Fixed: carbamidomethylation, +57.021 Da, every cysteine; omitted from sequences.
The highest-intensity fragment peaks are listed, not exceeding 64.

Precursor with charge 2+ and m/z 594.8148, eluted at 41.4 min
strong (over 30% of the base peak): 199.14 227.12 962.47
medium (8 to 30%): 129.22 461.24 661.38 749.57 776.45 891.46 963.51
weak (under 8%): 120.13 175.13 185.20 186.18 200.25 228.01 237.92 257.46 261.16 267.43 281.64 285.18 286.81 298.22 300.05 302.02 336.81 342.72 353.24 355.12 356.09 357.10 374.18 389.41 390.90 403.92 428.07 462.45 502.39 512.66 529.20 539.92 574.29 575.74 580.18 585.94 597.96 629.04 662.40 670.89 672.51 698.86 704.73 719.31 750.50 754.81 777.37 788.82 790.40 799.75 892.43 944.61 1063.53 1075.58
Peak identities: y1 = 175.13; y4 = 374.18; y5 = 461.24; y6 = 574.29; y7 = 661.38; y8 = 776.45; y9 = 891.46; y10 = 962.47; y11 = 1075.58; b2 = 227.12; b3 = 298.22; a2 = 199.14; prec-H2O^2 = 585.94; y7 13C = 662.40; y8 13C = 777.37; y9 13C = 892.43; y10 13C = 963.51
Best hit: LIADDSLSGAAR [0.99]
Modified residues: none | Elemental formula: C49H85N15O19 | Calculated mass: 1187.6146 Da | Precursor error: +0.4 ppm | Intensity explained: 72% | Bonds covered: 9 of 11

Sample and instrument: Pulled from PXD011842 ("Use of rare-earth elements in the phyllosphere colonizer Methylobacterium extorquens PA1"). Source organism: Methylorubrum extorquens PA1. Sample conditions: strain: PA1; material: bacterial cells; setting: in planta (Arabidopsis thaliana phyllosphere). The proteins underwent trypsin digestion. Spectra from Orbitrap Fusion, fragmentation method HCD. MS2 resolution: low (0.5 m/z tolerance).